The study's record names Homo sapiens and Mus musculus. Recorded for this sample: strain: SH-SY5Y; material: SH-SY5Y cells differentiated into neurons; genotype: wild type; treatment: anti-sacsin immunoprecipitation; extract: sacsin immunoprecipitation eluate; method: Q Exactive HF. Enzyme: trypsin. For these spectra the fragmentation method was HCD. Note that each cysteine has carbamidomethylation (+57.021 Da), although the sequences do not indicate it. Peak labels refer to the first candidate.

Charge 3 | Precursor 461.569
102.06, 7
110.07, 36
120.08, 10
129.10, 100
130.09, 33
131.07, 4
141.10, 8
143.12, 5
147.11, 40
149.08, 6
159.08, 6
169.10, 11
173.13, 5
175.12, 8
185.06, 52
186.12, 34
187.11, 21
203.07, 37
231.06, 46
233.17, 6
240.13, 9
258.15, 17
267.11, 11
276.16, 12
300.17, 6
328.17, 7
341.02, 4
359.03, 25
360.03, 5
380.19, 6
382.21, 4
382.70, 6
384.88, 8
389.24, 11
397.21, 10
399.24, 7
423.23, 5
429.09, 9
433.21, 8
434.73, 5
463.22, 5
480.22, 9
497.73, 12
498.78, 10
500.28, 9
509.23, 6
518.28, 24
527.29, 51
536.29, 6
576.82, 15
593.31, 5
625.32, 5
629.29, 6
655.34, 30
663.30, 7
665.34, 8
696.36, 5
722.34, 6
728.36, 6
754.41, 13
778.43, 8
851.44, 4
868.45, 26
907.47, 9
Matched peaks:
147.11	y1
276.16	y2
389.24	y3
518.28	y4
655.34	y5
328.17	y5(2+)
754.41	y6
868.45	y7
434.73	y7(2+)
498.78	y8(2+)
527.29	y9(2+)
576.82	y10(2+)
384.88	y10(3+)
423.23	y11(3+)
231.06	b2
629.29	b6
728.36	b7
433.21	b8(2+)
497.73	b9(2+)
129.10	y1-H2O
130.09	y1-NH3
258.15	y2-H2O
500.28	y4-H2O
203.07	a2
186.12	GK internal
267.11	HE internal
300.17	GKN internal
380.19	HEL internal
399.24	VGKN internal
480.22	NVHE internal
102.06	immonium E
110.07	immonium H
Proposed sequence: DDVGKNVHELEK
Match probability: 99%
Chemical formula: C58H95N17O22; Calculated monoisotopic mass: 1381.6838 Da; Share of listed intensity explained: 69%; Cleavages seen: 11 of 11; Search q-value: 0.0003